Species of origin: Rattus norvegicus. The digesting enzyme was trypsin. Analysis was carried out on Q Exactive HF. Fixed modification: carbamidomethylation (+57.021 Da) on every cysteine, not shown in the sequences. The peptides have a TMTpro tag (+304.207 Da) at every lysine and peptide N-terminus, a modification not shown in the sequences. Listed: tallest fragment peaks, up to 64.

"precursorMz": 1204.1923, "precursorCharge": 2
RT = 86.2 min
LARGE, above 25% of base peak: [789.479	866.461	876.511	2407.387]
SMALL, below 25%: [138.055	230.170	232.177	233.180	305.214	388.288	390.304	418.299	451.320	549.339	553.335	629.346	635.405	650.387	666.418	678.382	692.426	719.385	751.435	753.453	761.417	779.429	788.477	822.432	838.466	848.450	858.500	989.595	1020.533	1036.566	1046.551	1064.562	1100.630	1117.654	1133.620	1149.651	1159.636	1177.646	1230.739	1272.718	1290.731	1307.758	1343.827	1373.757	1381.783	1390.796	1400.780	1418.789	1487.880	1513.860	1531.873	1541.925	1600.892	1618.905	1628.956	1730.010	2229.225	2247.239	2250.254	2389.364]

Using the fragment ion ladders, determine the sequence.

For the precursor at m/z 1204.1923 in charge state 2+, the neutral mass is 2406.370 Da.

y ladder from the C-terminus, baseline water + proton = 19.018:
y1 451.320: +432.302 = K(+304.21)
y3 635.405: +184.085 = possibly P + S (order not shown)
y4 692.426: +57.021 = G
y5 789.479: +97.053 = P
y6 876.511: +87.032 = S
y7 989.595: +113.084 = L/I
y8 1117.654: +128.059 = Q
y9 1230.739: +113.085 = L/I
y10 1343.827: +113.088 = L/I
y12 1541.925: +198.098 = possibly P + T (order not shown)
y13 1628.956: +87.031 = S
y14 1730.010: +101.054 = T
The whole peptide (MH+) lies 677.37 above the last y ion, matching a gap, not read here

b-ion ladder, read starting at the N-terminus, from a single proton (1.007):
b1 418.299: +417.292 = L/I with the terminal +304.21
b2 549.339: +131.040 = M
b3 678.382: +129.043 = E
b4 779.429: +101.047 = T
b5 866.461: +87.032 = S
b7 1064.562: +198.101 = possibly P + T (order not shown)
b8 1177.646: +113.084 = L/I
b9 1290.731: +113.085 = L/I
b10 1418.789: +128.058 = Q
b11 1531.873: +113.084 = L/I
b12 1618.905: +87.032 = S

Partial sequence: LMETS<198.101>LLQLSPG<184.085>K. Mass does not tell L from I, so L stands for either.

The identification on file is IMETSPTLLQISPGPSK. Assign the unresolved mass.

Gap 198.101 -> PT (198.100)
Gap 184.085 -> PS (184.085)
The whole peptide comes to 2406.369 Da, against 2406.370 measured.

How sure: 0.99
Peak assignments: 305.214 (intact tag), 390.304 (a1), 418.299 (b1), 451.320 (y1), 549.339 (b2), 553.335 (internal PTLLQ), 635.405 (y3), 650.387 (a3), 666.418 (internal PTLLQI), 678.382 (b3), 692.426 (y4), 751.435 (a4), 761.417 (b4-H2O), 779.429 (b4), 789.479 (y5), 838.466 (a5), 848.450 (b5-H2O), 858.500 (y6-H2O), 866.461 (b5), 876.511 (y6), 989.595 (y7), 1036.566 (a7), 1046.551 (b7-H2O), 1064.562 (b7), 1100.630 (y8-NH3), 1117.654 (y8), 1149.651 (a8), 1159.636 (b8-H2O), 1177.646 (b8), 1230.739 (y9), 1272.718 (b9-H2O), 1290.731 (b9), 1343.827 (y10), 1390.796 (a10), 1400.780 (b10-H2O), 1418.789 (b10), 1513.860 (b11-H2O), 1531.873 (b11), 1541.925 (y12), 1600.892 (b12-H2O), 1618.905 (b12), 1628.956 (y13), 1730.010 (y14), 2407.387 (precursor)